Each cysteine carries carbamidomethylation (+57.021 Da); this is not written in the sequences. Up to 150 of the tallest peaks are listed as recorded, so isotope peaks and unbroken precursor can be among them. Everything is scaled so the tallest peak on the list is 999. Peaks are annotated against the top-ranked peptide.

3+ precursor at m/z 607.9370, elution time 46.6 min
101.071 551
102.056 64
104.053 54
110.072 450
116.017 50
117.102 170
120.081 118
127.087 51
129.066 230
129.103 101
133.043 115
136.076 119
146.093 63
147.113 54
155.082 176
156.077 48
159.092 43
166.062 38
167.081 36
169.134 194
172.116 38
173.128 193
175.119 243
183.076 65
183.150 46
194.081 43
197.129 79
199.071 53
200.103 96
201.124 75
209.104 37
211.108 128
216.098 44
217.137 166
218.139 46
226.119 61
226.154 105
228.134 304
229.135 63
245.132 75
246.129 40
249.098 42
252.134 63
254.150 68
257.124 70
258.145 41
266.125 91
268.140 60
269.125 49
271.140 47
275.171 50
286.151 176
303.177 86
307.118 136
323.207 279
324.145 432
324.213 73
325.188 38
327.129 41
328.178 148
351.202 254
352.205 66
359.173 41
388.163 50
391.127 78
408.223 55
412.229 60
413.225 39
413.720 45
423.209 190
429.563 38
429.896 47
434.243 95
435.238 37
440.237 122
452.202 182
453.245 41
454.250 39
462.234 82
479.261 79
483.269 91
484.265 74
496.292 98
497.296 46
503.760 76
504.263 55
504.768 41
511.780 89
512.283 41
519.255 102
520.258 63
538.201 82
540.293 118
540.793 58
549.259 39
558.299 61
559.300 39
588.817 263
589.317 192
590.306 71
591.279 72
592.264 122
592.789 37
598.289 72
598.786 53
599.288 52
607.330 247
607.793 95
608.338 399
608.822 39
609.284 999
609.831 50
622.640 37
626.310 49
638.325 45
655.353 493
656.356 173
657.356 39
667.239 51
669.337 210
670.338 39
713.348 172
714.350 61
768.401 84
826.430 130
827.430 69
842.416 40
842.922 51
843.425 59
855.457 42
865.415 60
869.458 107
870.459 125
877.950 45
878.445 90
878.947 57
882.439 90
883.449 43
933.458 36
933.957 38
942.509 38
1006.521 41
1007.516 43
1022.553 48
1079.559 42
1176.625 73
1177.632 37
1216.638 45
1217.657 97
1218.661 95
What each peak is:
mz,ion
147.113,y1 +K
275.171,y2 +Q
412.229,y3 +H
483.269,y4 +A
598.289,y5 +D
669.337,y6 +A
768.401,y7 +V
882.439,y8 +N
391.127,b3 +M(+15.99)DQ
538.201,b4 +F
667.239,b5 +E
129.103,y1-18
258.145,y2-17
865.415,y8-17
199.071,b2-64
327.129,b3-64
101.071,imm(Q)
102.056,imm(E)
104.053,imm(M)
110.072,imm(H)
120.081,imm(F)
133.043,imm(C(cam))
599.288,y5 M+1
670.338,y6 M+1
883.449,y8 M+1
Rank 1: M(+15.99)DQFECINVADAHQK - 0.90
Molecular formula: C75H116N22O27S2 | Theoretical neutral mass: 1820.7822 Da | Error: +3.8 ppm | Matched intensity: 18% | Bond coverage: 11 of 14 | Measured neutral mass: 1820.789 Da | Order taken from the database: M1-Q3, C6-I7

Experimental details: The sample was digested using trypsin. These are HCD spectra acquired on Q Exactive HF.